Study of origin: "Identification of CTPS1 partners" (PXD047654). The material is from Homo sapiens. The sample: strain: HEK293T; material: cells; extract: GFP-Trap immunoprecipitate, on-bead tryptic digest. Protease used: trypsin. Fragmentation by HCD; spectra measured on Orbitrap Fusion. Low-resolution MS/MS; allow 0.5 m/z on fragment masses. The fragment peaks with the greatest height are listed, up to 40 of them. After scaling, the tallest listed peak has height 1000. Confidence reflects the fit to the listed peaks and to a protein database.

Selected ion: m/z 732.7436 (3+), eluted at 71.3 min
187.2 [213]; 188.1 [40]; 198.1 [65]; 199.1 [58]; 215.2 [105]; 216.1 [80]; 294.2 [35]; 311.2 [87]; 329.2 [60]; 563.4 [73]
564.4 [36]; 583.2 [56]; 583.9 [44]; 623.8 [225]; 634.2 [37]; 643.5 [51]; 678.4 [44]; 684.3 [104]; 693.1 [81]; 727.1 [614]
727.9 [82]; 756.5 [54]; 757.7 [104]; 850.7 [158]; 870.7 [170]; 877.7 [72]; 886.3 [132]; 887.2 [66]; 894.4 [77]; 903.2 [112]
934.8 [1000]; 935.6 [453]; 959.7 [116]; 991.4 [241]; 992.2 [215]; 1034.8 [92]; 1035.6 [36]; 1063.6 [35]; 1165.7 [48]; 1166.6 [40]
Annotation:
y5: 643.5
y6: 756.5
y11²⁺: 693.1
y12²⁺: 757.7
y13²⁺: 850.7
y14²⁺: 886.3
y15²⁺: 934.8
y15³⁺: 623.8
y16²⁺: 991.4
y17²⁺: 1034.8
b3: 329.2
b2-H2O: 198.1
b3-H2O: 311.2
precursor-H2O³⁺: 727.1
Putative peptide: QSLPAWEERETILNLLRK 0.99
Modified residues: none | Elemental formula: C98H162N28O29 | Error: +1.2 ppm | Bond coverage: 9 of 17 | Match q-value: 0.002 | From protein: Putative ATP-dependent RNA helicase DHX57 (DHX57, Q6P158) | Taxon: Homo sapiens | Residues whose order the peaks leave open: E8-I12, N14-K18